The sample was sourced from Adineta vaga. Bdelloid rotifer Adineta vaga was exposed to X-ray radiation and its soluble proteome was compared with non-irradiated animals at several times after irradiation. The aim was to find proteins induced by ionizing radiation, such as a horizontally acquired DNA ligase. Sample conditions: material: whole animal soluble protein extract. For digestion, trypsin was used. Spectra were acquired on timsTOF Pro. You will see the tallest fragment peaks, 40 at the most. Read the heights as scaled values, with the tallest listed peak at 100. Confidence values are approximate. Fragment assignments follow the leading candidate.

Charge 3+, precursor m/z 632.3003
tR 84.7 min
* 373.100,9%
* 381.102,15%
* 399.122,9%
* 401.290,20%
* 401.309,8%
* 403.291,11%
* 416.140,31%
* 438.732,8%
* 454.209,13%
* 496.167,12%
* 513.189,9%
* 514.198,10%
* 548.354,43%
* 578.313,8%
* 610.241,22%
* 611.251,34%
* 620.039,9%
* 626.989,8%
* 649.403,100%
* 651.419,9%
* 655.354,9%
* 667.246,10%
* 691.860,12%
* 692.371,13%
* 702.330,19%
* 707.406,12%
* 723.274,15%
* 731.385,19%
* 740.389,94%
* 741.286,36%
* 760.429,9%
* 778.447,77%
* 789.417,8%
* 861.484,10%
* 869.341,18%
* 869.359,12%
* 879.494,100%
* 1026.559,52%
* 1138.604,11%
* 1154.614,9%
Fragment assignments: 401.290: y3 +LLR; 548.354: y4 +F; 649.403: y5 +T; 778.447: y6 +E; 879.494: y7 +T; 1026.559: y8 +F; 1154.614: y9 +Q; 691.860: y11^2 +PM; 740.389: y12^2 +P; 416.140: b4; 513.189: b5 +P; 610.241: b6 +P; 741.286: b7 +M; 869.341: b8 +Q; 760.429: y6-H2O; 861.484: y7-H2O; 731.385: y12-H2O^2; 399.122: b4-NH3; 496.167: b5-NH3; 723.274: b7-H2O; 454.209: internal PPMQ; 702.330: internal PPMQFT
Sequence: ADNDPPMQFTETFLLR
Estimated confidence: probable
Monoisotopic mass: 1893.8931 Da; Mass error: -7.4 ppm; Share of listed intensity explained: 78%